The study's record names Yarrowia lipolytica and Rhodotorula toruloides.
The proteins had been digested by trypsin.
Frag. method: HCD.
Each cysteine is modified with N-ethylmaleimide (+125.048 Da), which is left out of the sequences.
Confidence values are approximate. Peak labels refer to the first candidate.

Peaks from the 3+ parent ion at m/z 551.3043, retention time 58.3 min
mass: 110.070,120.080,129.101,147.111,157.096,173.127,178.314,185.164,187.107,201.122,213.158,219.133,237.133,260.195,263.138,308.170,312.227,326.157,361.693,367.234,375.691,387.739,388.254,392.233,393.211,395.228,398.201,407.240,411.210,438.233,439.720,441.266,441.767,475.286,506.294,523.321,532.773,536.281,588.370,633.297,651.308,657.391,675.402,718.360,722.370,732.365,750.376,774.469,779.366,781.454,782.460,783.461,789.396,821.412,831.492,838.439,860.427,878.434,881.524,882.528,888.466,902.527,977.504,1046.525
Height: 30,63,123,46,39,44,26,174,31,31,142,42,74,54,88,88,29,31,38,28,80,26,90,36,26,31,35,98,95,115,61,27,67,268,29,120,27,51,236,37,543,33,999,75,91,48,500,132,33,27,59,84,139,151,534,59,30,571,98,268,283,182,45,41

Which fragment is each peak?
147.111 is y1 +K | 260.195 is y2 +L | 388.254 is y4 +GA | 475.286 is y5 +S | 588.370 is y6 +L | 675.402 is y7 +S | 774.469 is y8 +V | 387.739 is y8++ | 831.492 is y9 +G | 902.527 is y10 +A | 237.133 is b2 +VH | 308.170 is b3 +A | 407.240 is b4 +V | 536.281 is b5 +E | 651.308 is b6 +D | 326.157 is b6++ | 750.376 is b7 +V | 375.691 is b7++ | 821.412 is b8 +A | 411.210 is b8++ | 878.434 is b9 +G | 439.720 is b9++ | 977.504 is b10 +V | 532.773 is b11++ +S | 129.101 is y1-H2O | 657.391 is y7-H2O | 633.297 is b6-H2O | 732.365 is b7-H2O | 860.427 is b9-H2O | 1046.525 is b11-H2O | 157.096 is internal-GV | 173.127 is internal-SL-CO | 187.107 is internal-VS | 201.122 is internal-SL | 110.070 is immonium H

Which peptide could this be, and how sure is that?
VHAVEDVAGVSLSGALK
Match confidence: 0.99
Not ruled out: none